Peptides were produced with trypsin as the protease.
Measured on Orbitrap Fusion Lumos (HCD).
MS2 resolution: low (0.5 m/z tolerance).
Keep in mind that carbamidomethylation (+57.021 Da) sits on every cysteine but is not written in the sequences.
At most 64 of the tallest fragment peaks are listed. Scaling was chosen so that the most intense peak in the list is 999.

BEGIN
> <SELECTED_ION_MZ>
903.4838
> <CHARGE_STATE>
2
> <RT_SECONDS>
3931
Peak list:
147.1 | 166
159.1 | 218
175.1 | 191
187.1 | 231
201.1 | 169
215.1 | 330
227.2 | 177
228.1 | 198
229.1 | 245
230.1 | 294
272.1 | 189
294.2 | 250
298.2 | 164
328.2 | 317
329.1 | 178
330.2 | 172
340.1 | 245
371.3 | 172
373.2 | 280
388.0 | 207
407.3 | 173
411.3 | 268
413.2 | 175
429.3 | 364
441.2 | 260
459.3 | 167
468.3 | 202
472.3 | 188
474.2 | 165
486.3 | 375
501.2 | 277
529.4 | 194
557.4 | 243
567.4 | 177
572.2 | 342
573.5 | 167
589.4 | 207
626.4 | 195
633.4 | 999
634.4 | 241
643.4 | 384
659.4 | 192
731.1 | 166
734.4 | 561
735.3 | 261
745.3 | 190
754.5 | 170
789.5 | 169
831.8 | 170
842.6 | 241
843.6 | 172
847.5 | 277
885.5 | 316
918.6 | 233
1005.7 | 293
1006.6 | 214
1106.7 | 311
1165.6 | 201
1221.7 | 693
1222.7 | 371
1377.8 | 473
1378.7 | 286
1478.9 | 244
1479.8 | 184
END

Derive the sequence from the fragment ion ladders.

The 2+ precursor at m/z 903.4838 corresponds to a neutral mass of 1804.953 Da.

From a start of water plus a proton (19.018), the y ions read from the C-terminal end:
y1 147.1: +128.1 = K/Q
y2 294.2: +147.1 = F
y3 407.3: +113.1 = L/I
y5 633.4: +226.1 = a mass that would fit E + P, or L/I + L/I
y6 734.4: +101.0 = T
y7 847.5: +113.1 = L/I
y8 918.6: +71.1 = A
y9 1005.7: +87.1 = S
y10 1106.7: +101.0 = T
y11 1221.7: +115.0 = D
y? 1377.8: +156.1 = a mass that would fit R, or G + V
y? 1478.9: +101.1 = T
Beyond the last y ion, up to the whole peptide (MH+): 327.1 = a gap (residues unknown)

From a start of one proton (1.007), the b ions read from the N-terminal end:
b2 215.1: +214.1 = a mass that would fit D + V, or L/I + T
b3 328.2: +113.1 = L/I
b4 429.3: +101.1 = T
b5 486.3: +57.0 = G

b 486.3 plus y 1221.7 differs from the neutral mass plus two protons by 99.0 = V

These singly charged ions give only part of the sequence: <gap 214.1>LTGVDTSALT<gap 226.1>LF(K/Q). L = Leu or Ile.

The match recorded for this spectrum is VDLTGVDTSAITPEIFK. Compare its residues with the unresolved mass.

VD weighs 214.095, for the gap of 214.1.
PE weighs 226.095, for the gap of 226.1.
The peptide's calculated mass is 1804.946 Da.

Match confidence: 99%
Peak annotations:
| m/z | ion |
|---|---|
| 633.4 | y5 |
| 1221.7 | y11 |
| 734.4 | y6 |
| 1377.8 | y13 |
| 486.3 | b5 |
| 1222.7 | y11 isotope |
| 429.3 | b4 |
| 215.1 | b2 |
| 328.2 | b3 |
| 1106.7 | y10 |
| 1005.7 | y9 |
| 1378.7 | y13 isotope |
| 847.5 | y7 |
| 411.3 | b4-H2O |
| 735.3 | y6 isotope |
| 294.2 | y2 |
| 1478.9 | y14 |
| 557.4 | a6 |
| 634.4 | y5 isotope |
| 918.6 | y8 |
| 187.1 | a2 |
| 1006.6 | y9 isotope |
| 468.3 | b5-H2O |
| 1479.8 | y14 isotope |
| 567.4 | b6-H2O |
| 407.3 | y3 |
| 731.1 | y14-H2O 2+ |
| 147.1 | y1 |